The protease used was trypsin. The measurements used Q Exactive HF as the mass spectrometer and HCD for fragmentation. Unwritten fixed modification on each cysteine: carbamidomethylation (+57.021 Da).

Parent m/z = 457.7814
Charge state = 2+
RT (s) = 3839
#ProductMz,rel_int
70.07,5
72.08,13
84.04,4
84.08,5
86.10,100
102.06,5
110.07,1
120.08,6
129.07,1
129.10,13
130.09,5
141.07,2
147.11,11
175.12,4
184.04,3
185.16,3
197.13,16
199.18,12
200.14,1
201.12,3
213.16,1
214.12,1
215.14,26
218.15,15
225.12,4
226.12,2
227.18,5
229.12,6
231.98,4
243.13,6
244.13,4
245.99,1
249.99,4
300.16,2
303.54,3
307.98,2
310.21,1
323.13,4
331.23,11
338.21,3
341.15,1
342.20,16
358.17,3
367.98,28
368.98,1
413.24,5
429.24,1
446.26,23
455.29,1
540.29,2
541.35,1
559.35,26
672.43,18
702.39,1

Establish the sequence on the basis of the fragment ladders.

The precursor, m/z 457.7814 with charge state 2+, has neutral mass 913.548 Da.

y series, reading in from the C-terminus, initial value water plus a proton (19.018):
y1 147.11: +128.09 = K
y2 218.15: +71.04 = A
y3 331.23: +113.08 = L/I
y4 446.26: +115.03 = D
y5 559.35: +113.09 = L/I
y6 672.43: +113.08 = L/I
Step from the final y ion to the whole peptide (MH+): 242.13 = perhaps E + L/I, or K + N (order unknown)

What the steps support is (242.13 Da)LLDLAK; they leave the rest open. I and L are not distinguished.

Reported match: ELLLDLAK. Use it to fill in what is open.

242.13 Da is EL, whose residues add up to 242.127.
Total: 913.548 Da calculated, 913.548 Da from the precursor.

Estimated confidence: confident
Peak annotations:
- E-H2O immonium, 84.04
- K-NH3 immonium, 84.08
- L/I immonium, 86.10
- a1, 102.06
- y1-H2O, 129.10
- y1-NH3, 130.09
- y1, 147.11
- int(LL-CO), 199.18
- y2-H2O, 200.14
- y2-NH3, 201.12
- a2, 215.14
- y2, 218.15
- b2-H2O, 225.12
- int(LL), 227.18
- int(LD), 229.12
- b2, 243.13
- int(DLA), 300.16
- y3, 331.23
- b3-H2O, 338.21
- int(LLD), 342.20
- int(LDLA), 413.24
- y4, 446.26
- int(LLLD), 455.29
- y5, 559.35
- y6, 672.43